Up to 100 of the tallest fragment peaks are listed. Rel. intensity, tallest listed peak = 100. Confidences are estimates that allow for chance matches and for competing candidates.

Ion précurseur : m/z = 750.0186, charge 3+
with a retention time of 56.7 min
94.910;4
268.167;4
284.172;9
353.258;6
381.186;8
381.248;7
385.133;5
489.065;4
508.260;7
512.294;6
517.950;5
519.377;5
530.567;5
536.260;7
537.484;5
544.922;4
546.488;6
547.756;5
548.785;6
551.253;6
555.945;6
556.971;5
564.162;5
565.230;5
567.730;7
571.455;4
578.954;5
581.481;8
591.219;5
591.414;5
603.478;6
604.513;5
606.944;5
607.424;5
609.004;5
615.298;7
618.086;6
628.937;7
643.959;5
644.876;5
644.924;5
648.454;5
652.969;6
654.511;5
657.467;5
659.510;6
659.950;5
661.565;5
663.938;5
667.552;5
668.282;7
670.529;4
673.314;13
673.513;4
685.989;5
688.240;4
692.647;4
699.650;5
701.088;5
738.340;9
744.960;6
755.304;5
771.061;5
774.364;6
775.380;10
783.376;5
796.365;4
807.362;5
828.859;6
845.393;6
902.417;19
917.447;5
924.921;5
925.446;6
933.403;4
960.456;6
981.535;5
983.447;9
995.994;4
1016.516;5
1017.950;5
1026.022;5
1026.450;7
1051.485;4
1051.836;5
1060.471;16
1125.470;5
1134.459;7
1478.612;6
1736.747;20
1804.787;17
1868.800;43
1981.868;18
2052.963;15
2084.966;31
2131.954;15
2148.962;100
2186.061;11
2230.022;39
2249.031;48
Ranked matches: {"VPAIMM[Oxidation]NMDDVLQTHHDHK": "favoured", "VPAIMMNM[Oxidation]DDVLQTHHDHK": "outside chance", "VPAIM[Oxidation]MNMDDVLQTHHDHK": "outside chance"}
Fragment ions, taking the likeliest candidate: b3 (268.167), y2 (284.172), y3-H2O (381.186), b4 (381.248), y8++ (508.260), b5 (512.294), y4 (536.260), y9-H2O++ (548.785), y10++ (615.298), y5 (673.314), y12++ (738.340), y6 (774.364), y7 (902.417), y17-NH3++ (1017.950), y17++ (1026.450), b18++ (1051.485), b10 (1134.459), y14 (1736.747), y18-CH4SO (2084.966), y18-NH3 (2131.954), y18 (2148.962)

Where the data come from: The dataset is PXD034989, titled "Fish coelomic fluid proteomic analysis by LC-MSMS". Cleavage enzyme: trypsin. Spectrometer: timsTOF Pro.